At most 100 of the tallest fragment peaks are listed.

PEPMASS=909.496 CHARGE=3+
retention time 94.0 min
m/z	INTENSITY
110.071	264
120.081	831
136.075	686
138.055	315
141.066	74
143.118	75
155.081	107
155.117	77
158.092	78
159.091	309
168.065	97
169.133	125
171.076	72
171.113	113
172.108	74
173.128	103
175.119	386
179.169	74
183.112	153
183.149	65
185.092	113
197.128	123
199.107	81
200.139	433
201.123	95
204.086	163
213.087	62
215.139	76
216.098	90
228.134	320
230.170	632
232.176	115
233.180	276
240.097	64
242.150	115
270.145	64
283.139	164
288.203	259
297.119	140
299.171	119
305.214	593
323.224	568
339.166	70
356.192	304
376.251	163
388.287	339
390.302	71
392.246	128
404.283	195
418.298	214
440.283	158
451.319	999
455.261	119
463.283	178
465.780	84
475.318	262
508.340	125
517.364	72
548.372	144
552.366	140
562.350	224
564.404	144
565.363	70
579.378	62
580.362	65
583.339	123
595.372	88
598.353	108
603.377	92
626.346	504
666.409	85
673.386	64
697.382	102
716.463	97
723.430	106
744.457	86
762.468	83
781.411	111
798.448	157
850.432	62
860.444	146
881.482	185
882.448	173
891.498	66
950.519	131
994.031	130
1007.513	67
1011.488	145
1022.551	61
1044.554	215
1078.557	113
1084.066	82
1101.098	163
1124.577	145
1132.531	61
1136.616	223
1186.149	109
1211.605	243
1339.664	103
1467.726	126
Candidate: NLQVALTSK[TMTpro]QQSLETAMSFVAR (99%)
PTMs: a TMTpro tag on K9 | Monoisotopic mass: 2725.4757 Da | Explained intensity: 29% | Bond coverage: 14 of 21 | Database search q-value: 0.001 | Source protein: Collagen alpha-3(VI) chain (COL6A3, P12111) | Protein positions: 2475-2496 | Protein's organism: Homo sapiens | Stretches of unproven order: N1-L2, T15-A21
Ions assigned:
175.119,y1
882.448,y8
1011.488,y9
1124.577,y10
1211.605,y11
1339.664,y12
1467.726,y13
950.519,y14^2
994.031,y15^2
1044.554,y16^2
1101.098,y17^2
1136.616,y18^2
1186.149,y19^2
228.134,b2
356.192,b3
455.261,b4
158.092,y1-NH3
339.166,b3-NH3
200.139,a2
299.171,int. QVA
120.081,imm(F)
305.214,intact tag

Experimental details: Sample organism: Homo sapiens. The sample was digested using trypsin. The fragmentation method was HCD, and the measurements were made on Orbitrap Exploris 480.